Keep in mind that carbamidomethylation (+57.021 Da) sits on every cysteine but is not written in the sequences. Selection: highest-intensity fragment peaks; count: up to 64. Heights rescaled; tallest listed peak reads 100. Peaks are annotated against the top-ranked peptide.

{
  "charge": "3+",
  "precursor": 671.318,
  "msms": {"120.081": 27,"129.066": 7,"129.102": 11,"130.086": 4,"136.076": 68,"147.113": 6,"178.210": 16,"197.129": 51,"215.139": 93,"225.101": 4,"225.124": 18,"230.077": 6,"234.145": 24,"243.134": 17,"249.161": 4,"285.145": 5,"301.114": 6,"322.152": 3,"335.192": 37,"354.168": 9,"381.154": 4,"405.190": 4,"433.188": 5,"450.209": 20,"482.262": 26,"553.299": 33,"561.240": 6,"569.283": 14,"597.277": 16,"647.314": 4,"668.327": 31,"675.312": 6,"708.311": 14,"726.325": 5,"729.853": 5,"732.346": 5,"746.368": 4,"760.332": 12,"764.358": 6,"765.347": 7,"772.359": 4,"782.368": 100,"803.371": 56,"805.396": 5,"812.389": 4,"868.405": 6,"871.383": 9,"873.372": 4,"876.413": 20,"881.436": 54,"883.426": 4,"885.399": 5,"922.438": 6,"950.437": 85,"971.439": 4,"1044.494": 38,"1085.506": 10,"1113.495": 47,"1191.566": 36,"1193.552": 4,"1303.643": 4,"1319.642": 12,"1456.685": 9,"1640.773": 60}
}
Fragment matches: y1 +K at 147.113, y2 +S at 234.145, y3 +T at 335.192, y4 +F at 482.262, y5 +A at 553.299, y6 +D at 668.327, y7 +N at 782.368, y8 +V at 881.436, y9 +Y at 1044.494, y10 +F at 1191.566, y11 +Q at 1319.642, y12 +H at 1456.685, y13^2+ +S at 772.359, y14 +P at 1640.773, y15^2+ +E at 885.399, b2 +EI at 243.134, y1-H2O at 129.102, y1-NH3 at 130.086, y7-H2O at 764.358, y7-NH3 at 765.347, y15-H2O^2+ at 876.413, b2-H2O at 225.124, b3-H2O at 354.168, b6-H2O at 675.312, b7-H2O at 803.371, b8-H2O at 950.437, b9-H2O at 1113.495, a2 at 215.139, ND internal at 230.077, NDA internal at 301.114, PSH internal at 322.152, PSHQ internal at 450.209, PSHQF internal at 597.277, immonium F at 120.081, immonium Y at 136.076
Candidate peptides:
- EIEPSHQFYVNDAFTSK	0.99
Modified residues: none
Molecular formula: C91H130N22O30
Calculated monoisotopic mass: 2010.9323 Da
Backbone bonds with an ion: 15 of 16
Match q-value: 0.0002
Residues whose order the peaks leave open: E1-I2

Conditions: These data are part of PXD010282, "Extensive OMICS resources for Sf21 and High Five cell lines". Species listed for the study: Spodoptera frugiperda and Trichoplusia ni. Recorded for this sample: strain: High Five; material: cells; extract: tryptic peptides, high pH reversed-phase prefractionated; method: MaxQuant Andromeda peak list, HCD FTMS. Enzyme used for proteolysis: trypsin. Multiply charged fragments may be listed at their singly charged m/z, since the data were charge-deconvoluted.